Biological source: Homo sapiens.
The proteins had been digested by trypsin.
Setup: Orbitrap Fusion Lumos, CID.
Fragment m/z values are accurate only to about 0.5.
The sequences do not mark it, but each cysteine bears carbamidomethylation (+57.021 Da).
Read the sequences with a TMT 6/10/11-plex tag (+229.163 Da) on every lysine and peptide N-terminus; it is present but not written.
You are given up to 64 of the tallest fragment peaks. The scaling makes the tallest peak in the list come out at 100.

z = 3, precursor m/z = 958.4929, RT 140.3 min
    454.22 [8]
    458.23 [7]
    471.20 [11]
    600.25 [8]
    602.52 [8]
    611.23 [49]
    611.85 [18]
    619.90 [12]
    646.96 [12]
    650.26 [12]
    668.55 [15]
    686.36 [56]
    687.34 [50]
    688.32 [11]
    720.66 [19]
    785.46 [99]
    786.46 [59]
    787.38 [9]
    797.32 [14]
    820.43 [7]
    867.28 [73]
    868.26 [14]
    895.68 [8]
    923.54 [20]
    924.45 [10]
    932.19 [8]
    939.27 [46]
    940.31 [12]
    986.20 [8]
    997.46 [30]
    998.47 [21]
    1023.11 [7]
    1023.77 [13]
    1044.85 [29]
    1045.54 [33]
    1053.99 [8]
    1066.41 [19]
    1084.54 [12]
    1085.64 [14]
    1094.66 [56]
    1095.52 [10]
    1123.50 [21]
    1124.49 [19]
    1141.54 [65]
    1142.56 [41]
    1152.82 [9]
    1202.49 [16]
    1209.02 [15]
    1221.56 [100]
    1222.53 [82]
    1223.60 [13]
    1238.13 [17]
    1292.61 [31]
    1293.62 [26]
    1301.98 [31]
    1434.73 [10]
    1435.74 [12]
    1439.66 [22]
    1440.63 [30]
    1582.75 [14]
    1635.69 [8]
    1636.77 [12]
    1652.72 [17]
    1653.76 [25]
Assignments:
y4	471.20
y5 +E	600.25
y6 +S	687.34
y8 +HV	923.54
y10 +SN	1124.49
y11 +P	1221.56
y11++	611.23
y12 +A	1292.61
y12++	646.96
y13 +F	1439.66
y13++	720.66
y15 +PV	1635.69
y16++ +P	867.28
y17++ +G	895.68
y18++ +S	939.27
y21++ +VPD	1094.66
y23++ +LD	1209.02
b2 +LD	458.23
b4 +LD	686.36
b5 +V	785.46
b7 +PD	997.46
b8 +S	1084.54
b9 +G	1141.54
b12 +PPV	1434.73
b14 +FA	1652.72
b21++	1202.49
b23++ +AQ	1301.98
y4-NH3	454.22
y11-H2O++	602.52
b9-H2O	1123.50
b18++ or y20++	1044.85
y6 M+1	688.32
y8 M+1	924.45
b7 M+1	998.47
b9 M+1	1142.56
y11 M+1	1222.53
y12 M+1	1293.62
Leading candidate: LDLDVPDSGPPVFAPSNHVSEAQPR (confident)
Elemental formula: C124[13C]4H198N33[15N]O41 | Calculated monoisotopic mass: 2872.4558 Da | Precursor mass error: +0.4 ppm | Backbone bonds with an ion: 16 of 24 | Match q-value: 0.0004 | Species: Homo sapiens | Neutral mass: 2872.457 Da | Order taken from the database: L1-D2, L3-D4, P6-D7, P11-V12, S16-N17, H18-V19, A22-Q23, P24-R25